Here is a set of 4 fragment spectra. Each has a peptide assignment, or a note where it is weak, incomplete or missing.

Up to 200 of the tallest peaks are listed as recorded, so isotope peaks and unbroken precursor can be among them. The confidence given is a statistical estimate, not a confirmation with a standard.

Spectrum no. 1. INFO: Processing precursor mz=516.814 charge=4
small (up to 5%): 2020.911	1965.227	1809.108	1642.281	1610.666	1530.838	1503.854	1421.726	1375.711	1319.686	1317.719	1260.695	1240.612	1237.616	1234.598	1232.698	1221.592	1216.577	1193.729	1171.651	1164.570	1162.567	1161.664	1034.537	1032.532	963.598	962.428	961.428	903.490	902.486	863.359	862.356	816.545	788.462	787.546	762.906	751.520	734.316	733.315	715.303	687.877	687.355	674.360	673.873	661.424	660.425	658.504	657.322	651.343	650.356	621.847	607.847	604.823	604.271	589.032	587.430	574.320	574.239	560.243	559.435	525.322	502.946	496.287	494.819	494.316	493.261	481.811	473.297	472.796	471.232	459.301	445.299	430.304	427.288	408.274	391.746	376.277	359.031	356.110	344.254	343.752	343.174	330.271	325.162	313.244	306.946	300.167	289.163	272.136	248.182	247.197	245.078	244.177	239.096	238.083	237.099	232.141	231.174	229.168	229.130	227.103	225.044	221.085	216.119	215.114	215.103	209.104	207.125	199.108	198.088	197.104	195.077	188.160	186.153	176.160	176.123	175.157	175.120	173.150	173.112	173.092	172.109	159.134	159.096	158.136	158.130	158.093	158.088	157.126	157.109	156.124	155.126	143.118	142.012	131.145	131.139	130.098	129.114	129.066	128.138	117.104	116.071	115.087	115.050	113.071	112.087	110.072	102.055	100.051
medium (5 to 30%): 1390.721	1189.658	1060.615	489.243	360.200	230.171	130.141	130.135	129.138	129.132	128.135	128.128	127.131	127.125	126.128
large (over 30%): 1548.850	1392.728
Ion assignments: none made
Likeliest peptide: unidentified

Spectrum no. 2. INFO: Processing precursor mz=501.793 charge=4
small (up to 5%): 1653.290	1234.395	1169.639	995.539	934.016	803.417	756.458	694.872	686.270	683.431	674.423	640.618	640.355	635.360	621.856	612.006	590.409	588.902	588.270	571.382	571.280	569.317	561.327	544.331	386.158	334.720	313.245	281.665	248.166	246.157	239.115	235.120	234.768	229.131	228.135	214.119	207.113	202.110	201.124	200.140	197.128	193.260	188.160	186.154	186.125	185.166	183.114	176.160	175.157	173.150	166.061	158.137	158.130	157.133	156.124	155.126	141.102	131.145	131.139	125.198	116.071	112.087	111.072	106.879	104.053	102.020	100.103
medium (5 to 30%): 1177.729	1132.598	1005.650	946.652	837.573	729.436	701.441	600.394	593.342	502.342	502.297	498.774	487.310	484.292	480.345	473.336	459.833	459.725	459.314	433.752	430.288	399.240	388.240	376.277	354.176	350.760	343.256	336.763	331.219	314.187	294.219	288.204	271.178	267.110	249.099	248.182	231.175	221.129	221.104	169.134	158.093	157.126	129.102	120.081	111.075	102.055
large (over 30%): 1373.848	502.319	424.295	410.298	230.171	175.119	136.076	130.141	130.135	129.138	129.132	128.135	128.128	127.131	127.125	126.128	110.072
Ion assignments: none made
Likeliest peptide: unknown

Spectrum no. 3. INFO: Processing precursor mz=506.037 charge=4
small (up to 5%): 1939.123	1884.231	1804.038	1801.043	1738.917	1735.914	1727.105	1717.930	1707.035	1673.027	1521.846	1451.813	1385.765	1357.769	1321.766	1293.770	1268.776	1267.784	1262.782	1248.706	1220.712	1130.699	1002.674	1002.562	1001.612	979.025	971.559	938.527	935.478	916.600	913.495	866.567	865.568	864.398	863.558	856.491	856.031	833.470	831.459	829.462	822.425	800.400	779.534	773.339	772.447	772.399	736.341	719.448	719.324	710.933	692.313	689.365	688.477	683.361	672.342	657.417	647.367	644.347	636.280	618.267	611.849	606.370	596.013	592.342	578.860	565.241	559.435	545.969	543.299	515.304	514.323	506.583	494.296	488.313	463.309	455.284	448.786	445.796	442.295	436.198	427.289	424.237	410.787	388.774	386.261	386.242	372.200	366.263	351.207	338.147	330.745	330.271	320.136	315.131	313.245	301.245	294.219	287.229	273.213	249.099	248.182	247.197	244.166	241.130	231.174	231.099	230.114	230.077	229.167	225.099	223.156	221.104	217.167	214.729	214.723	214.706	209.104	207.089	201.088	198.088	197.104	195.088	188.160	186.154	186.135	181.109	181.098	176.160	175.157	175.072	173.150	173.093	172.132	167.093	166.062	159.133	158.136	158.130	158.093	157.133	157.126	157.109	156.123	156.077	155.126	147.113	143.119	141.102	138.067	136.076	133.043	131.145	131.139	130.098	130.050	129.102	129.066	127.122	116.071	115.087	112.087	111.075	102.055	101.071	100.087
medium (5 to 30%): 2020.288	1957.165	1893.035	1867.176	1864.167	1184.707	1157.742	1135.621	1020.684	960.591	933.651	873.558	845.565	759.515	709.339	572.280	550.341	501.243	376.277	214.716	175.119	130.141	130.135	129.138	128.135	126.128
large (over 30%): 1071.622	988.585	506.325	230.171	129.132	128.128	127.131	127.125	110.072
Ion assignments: 376.277 [y1], 463.309 [y2], 410.787 [y3^2], 933.651 [y4], 1020.684 [y5], 1157.742 [y6], 772.447 [y9^2], 515.304 [y9^3], 736.341 [b4], 864.398 [b5], 223.156 [y2-H2O^2], 1002.674 [y5-H2O], 1267.784 [y7-H2O], 1268.776 [y7-NH3], 543.299 [b3-CH4SO], 672.342 [b4-CH4SO], 800.400 [b5-CH4SO], 101.071 [imm. Q], 102.055 [imm. E], 110.072 [imm. H], 230.171 [intact tag], 126.128 [reporter], 127.122 [reporter], 127.125 [reporter], 127.131 [reporter], 128.128 [reporter], 128.135 [reporter], 129.132 [reporter], 129.138 [reporter], 130.135 [reporter], 130.141 [reporter], 131.139 [reporter], 131.145 [reporter], 111.075 [imm. H 13C], 231.174 [intact tag 13C]
Likeliest peptide: [TMT6plex]-M[Oxidation]TEEQHSLK[TMT6plex]SK[TMT6plex]
How sure: 85%

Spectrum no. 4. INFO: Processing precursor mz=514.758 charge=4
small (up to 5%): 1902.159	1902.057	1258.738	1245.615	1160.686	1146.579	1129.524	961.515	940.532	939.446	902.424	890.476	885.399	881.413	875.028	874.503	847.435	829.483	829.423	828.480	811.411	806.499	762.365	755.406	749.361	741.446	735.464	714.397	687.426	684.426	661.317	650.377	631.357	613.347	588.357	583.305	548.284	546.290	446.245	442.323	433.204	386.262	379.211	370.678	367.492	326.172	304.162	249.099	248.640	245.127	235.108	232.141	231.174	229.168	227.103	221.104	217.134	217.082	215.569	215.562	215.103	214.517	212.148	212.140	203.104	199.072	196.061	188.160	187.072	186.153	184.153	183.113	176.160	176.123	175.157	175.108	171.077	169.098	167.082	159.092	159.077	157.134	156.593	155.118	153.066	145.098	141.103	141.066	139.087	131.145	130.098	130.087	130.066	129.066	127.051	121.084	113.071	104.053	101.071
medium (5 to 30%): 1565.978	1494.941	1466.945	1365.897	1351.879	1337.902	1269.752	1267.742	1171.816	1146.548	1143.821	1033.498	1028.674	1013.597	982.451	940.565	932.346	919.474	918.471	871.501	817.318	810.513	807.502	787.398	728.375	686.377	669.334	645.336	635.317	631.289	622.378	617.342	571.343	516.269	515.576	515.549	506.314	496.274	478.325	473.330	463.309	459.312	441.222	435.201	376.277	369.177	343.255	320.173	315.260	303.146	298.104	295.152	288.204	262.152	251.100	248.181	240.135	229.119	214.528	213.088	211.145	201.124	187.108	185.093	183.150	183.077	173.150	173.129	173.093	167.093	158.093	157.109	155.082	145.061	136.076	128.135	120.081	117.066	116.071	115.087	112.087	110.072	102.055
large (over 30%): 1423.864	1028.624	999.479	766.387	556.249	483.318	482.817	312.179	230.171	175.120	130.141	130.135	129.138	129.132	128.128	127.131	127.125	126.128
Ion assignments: none made
Likeliest peptide: no reliable match

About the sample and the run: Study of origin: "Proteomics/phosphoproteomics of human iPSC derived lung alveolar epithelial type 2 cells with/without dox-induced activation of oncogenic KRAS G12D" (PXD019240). The origin of the sample is Homo sapiens. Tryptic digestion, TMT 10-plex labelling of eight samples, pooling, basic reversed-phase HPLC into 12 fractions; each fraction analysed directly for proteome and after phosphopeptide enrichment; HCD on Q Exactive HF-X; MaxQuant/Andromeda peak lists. Enzymatic digestion was performed using trypsin. The measurements were made on Q Exactive HF-X. Fragment peaks have been charge-reduced to 1+ wherever their charge could be determined.